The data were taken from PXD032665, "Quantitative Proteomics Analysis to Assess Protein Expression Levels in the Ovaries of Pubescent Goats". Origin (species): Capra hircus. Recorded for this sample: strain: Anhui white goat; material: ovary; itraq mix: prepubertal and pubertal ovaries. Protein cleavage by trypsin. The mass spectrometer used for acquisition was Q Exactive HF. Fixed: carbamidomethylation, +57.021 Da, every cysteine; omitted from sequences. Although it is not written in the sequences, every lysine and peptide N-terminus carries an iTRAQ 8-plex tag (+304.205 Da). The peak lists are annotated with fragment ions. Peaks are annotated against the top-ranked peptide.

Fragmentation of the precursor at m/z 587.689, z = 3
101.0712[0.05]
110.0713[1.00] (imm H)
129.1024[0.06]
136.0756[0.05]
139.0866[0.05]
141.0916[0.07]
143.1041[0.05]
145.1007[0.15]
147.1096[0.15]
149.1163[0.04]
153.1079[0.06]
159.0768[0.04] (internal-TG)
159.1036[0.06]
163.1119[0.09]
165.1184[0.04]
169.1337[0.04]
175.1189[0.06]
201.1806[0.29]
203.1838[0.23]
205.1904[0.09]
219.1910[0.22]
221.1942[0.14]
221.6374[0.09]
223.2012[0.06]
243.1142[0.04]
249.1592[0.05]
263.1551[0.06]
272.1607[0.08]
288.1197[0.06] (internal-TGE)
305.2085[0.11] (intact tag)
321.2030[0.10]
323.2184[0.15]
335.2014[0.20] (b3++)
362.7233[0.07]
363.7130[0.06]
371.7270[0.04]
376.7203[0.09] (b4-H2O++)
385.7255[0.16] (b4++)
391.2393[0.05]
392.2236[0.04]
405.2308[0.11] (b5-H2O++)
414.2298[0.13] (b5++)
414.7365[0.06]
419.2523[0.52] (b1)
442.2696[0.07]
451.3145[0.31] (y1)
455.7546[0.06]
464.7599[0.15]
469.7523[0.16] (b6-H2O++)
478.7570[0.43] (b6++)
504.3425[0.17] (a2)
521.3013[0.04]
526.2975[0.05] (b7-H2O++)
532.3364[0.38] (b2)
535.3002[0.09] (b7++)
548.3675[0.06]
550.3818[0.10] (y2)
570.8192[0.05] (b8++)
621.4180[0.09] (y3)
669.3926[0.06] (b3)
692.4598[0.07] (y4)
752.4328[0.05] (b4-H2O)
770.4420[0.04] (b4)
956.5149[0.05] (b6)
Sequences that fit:
- NIHTGELAAVK, confident
Formula: C64[13C]14H133N21[15N]2O22
Explained intensity: 58%
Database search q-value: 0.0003
Measured neutral mass: 1760.045 Da